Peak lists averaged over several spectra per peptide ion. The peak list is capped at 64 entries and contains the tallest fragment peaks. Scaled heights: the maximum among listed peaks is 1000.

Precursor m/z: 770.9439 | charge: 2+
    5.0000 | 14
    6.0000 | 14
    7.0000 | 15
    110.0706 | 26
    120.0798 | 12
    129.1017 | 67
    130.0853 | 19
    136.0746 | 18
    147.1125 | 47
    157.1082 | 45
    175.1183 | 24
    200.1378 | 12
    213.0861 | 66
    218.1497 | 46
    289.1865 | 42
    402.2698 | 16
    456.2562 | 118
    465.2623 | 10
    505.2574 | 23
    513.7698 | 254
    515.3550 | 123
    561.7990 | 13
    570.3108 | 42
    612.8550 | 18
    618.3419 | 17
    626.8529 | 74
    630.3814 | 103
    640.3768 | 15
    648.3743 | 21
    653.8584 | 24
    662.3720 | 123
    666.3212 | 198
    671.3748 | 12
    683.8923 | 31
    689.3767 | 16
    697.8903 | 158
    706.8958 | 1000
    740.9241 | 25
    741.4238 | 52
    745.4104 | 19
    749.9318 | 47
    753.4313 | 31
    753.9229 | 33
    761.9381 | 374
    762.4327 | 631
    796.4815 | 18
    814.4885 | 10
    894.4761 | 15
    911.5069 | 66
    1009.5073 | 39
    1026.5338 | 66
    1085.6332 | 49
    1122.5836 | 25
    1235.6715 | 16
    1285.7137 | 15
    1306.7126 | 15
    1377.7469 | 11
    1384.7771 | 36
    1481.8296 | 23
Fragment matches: y1-18 (129.1017), y1-17 (130.0853), y1 (147.1125), y2-18 (200.1378), y2 (218.1497), y3 (289.1865), y4 (402.2698), b4 (456.2562), b9-17^2 (505.2574), b9^2 (513.7698), y5 (515.3550), b10-17^2 (561.7990), b10^2 (570.3108), b11-17^2 (618.3419), b11^2 (626.8529), y6 (630.3814), b6 (640.3768), b12-17^2 (653.8584), b12^2 (662.3720), y13-18^2 (683.8923), b13-17^2 (689.3767), b13^2 (697.8903), y7 (745.4104), precursor-18^2 (761.9381), precursor-17^2 (762.4327), b7 (796.4815), b8-17 (894.4761), b8 (911.5069), b9-17 (1009.5073), b9 (1026.5338), y10 (1085.6332), b10-17 (1122.5836), b11-17 (1235.6715), y12 (1285.7137), b12-17 (1306.7126), b13-17 (1377.7469), y13 (1384.7771)
Suggested sequence: RVAEALRDDLLAAK [almost certain]
PTMs: none
Formula: C66H117N21O21
Explained intensity: 62%
Organism: Escherichia coli
Order taken from the database: A3-E4, A5-L6

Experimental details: This sample is of Escherichia coli origin. Ions fragmented via HCD.